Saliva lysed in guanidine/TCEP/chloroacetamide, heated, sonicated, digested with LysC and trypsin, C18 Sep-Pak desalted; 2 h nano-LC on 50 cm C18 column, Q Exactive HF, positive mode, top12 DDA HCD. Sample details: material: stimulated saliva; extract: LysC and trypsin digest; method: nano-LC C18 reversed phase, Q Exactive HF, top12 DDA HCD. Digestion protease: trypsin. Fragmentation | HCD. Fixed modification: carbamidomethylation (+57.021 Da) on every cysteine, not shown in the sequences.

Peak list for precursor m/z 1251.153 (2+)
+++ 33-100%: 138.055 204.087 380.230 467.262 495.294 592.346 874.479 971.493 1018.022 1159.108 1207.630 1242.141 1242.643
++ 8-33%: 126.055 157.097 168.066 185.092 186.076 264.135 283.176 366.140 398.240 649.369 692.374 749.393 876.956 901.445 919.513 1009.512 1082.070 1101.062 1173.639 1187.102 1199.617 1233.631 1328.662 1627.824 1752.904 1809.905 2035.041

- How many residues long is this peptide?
  Residues: 25.

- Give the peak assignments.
  y4	398.240
y5 +P	495.294
y6 +P	592.346
y7 +G	649.369
y9 +PQ	874.479
y12 +GNK	1173.639
y17	1752.904
y17^2	876.956
y20 +PQG	2035.041
y20^2	1018.022
y21^2 +K	1082.070
y23^2 +PG	1159.108
y24^2 +P	1207.630
b2 +SP	185.092
b5 +PGK	467.262
b7 +PQ	692.374
b8 +G	749.393
b12	1199.617
b13 +E	1328.662
b16 +GNK	1627.824
b22^2	1101.062
y3-H2O	283.176
y4-H2O	380.230
y20-NH3^2	1009.512
b3-H2O	264.135
a2	157.097
parent-H2O^2	1242.141
parent-NH3^2	1242.643

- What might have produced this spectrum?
  1) SPPGKPQGPPQQEGNKPQGPPPPGK | 99%

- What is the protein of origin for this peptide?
  Basic salivary proline-rich protein 4 (PRB4, P10163), residues 241 to 265.